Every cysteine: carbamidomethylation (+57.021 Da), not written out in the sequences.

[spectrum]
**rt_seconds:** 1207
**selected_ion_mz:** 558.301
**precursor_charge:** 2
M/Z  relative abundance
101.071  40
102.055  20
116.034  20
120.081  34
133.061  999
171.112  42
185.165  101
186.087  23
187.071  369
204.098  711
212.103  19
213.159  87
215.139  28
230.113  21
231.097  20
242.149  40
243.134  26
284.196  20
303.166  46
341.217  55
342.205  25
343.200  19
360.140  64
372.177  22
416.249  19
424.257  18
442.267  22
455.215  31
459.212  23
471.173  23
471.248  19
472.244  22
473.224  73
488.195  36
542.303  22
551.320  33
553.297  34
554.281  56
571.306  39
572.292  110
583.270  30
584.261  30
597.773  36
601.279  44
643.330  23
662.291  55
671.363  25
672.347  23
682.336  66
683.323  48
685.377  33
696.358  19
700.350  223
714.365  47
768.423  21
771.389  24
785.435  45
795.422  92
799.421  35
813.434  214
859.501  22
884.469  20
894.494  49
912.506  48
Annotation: y1 = 133.061, y2 = 204.098, y2-17 = 187.071, b6 = 700.350, b7 = 813.434, a2 = 185.165, b7-18 = 795.422, b2 = 213.159, internal-TEEL = 473.224, b6-18 = 682.336, internal-TEE = 360.140, b5-17 = 554.281, b3 = 341.217, b8-18 = 894.494, b6-17 = 683.323, b8 = 912.506, y3 = 303.166, a7 = 785.435, internal-VA = 171.112, internal-LQ = 242.149, imm. Q = 101.071, b5 = 571.306, internal-QTEE = 488.195, b5-18 = 553.297, internal-EL-28 = 215.139, internal-EL = 243.134, y2-18 = 186.087, b4 = 442.267, internal-EEL = 372.177, internal-QT = 230.113, internal-LVA = 284.196, internal-TE = 231.097, imm. E = 102.055, y1-17 = 116.034, y4 = 416.249, internal-EELV = 471.248, internal-QT-18 = 212.103, b4-18 = 424.257
Ranking: {"VLQTEELVAN": "very strong, 99%"}
PTMs: none; Formula: C48H82N12O18; Bonds covered: 8 of 9; Observed mass: 1114.587 Da; Cleavage: one end was not made by the enzyme; Residues whose order the peaks leave open: V1-L2

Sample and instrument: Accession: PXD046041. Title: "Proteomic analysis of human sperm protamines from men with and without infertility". Taxonomy: Homo sapiens. Sample details: material: sperm; extract: acid-extracted protamines, gel bands of protamine 1 and 2. Peptides were produced with chymotrypsin as the protease. Instrument of acquisition: Orbitrap Fusion Lumos.